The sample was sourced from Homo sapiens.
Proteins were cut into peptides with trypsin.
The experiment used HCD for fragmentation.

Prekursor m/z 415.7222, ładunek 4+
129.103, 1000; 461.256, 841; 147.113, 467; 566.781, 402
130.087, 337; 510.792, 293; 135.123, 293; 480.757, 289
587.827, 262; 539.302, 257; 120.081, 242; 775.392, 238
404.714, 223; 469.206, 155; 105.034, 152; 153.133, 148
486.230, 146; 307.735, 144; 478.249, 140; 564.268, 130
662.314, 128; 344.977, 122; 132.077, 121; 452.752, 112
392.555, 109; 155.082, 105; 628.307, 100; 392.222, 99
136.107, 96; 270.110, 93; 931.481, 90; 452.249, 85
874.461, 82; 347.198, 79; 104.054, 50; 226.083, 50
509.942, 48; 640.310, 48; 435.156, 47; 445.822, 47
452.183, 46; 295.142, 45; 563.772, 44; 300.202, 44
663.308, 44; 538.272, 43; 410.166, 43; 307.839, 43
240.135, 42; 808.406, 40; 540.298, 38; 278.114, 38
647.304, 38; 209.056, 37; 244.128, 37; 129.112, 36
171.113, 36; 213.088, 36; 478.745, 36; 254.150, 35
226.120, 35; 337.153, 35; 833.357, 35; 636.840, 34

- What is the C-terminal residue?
  Lysine (K)

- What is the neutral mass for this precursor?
  1658.860 Da, calculated as (m/z − 1.00728) × 4.

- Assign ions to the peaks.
  147.113 = y(1)+ +K | 347.198 = y(5)++ | 808.406 = y(6)+ +D | 404.714 = y(6)++ | 461.256 = y(7)++ +L | 307.839 = y(7)+++ | 510.792 = y(8)++ +V | 539.302 = y(9)++ +G | 587.827 = y(10)++ +P | 392.222 = y(10)+++ | 486.230 = b(4)+ | 640.310 = b(6)+ +PG | 129.103 = y(1)-H2O+ | 130.087 = y(1)-NH3+ | 452.249 = y(7)-H2O++ | 226.083 = b(2)-NH3+ | 469.206 = b(4)-NH3+ | 254.150 = int. PGV | 270.110 = int. DPG | 104.054 = M immonium | 129.112 = R immonium | 392.555 = y(10)+++ iso1

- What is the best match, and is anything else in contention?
  * NQKDPGVLDRMMKK: confident, 99%